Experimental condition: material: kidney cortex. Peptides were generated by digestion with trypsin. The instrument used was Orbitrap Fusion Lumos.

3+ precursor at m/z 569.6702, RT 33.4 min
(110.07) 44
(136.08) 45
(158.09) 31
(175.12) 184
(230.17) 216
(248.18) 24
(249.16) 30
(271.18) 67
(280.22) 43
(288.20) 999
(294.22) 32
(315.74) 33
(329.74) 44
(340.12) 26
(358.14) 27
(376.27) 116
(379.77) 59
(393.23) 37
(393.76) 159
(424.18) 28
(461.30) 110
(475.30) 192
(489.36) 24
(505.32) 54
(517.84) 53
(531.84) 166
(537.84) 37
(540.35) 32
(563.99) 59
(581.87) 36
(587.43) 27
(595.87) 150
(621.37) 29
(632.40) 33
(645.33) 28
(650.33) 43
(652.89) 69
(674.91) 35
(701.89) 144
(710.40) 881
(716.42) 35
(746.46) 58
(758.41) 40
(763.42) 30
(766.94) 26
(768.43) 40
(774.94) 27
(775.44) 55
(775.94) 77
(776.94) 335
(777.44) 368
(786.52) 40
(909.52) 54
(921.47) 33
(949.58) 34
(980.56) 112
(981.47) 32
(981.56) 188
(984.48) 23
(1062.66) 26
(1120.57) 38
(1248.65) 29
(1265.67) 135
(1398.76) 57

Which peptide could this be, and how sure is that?
[TMT6plex]-K[TMT6plex]AQYLQNDIR
Match confidence: almost certain, 99%

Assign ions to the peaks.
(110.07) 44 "?"
(136.08) 45 "imm(Y)"
(158.09) 31 "y1-NH3"
(175.12) 184 "y1"
(230.17) 216 "whole tag"
(248.18) 24 "?"
(249.16) 30 "?"
(271.18) 67 "y2-NH3"
(280.22) 43 "?"
(288.20) 999 "y2"
(294.22) 32 "b1++"
(315.74) 33 "?"
(329.74) 44 "b2++"
(340.12) 26 "?"
(358.14) 27 "int. QND"
(376.27) 116 "?"
(379.77) 59 "?"
(393.23) 37 "?"
(393.76) 159 "b3++"
(424.18) 28 "?"
(461.30) 110 "?"
(475.30) 192 "b4++"
(489.36) 24 "?"
(505.32) 54 "?"
(517.84) 53 "?"
(531.84) 166 "b5++"
(537.84) 37 "?"
(540.35) 32 "?"
(563.99) 59 "parent-NH3+++"
(581.87) 36 "?"
(587.43) 27 "b1"
(595.87) 150 "b6++"
(621.37) 29 "?"
(632.40) 33 "?"
(645.33) 28 "y5"
(650.33) 43 "?"
(652.89) 69 "b7++"
(674.91) 35 "?"
(701.89) 144 "b8-NH3++"
(710.40) 881 "b8++"
(716.42) 35 "?"
(746.46) 58 "?"
(758.41) 40 "y6"
(763.42) 30 "?"
(766.94) 26 "b9++"
(768.43) 40 "?"
(774.94) 27 "?"
(775.44) 55 "?"
(775.94) 77 "?"
(776.94) 335 "?"
(777.44) 368 "?"
(786.52) 40 "b3"
(909.52) 54 "?"
(921.47) 33 "y7"
(949.58) 34 "b4"
(980.56) 112 "?"
(981.47) 32 "?"
(981.56) 188 "?"
(984.48) 23 "?"
(1062.66) 26 "b5"
(1120.57) 38 "y9"
(1248.65) 29 "?"
(1265.67) 135 "?"
(1398.76) 57 "?"

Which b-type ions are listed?
b1, b2, b3, b4, b5, b6, b7, b8 and b9.

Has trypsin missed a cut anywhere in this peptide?
Missed cleavage count: 1; located after K1.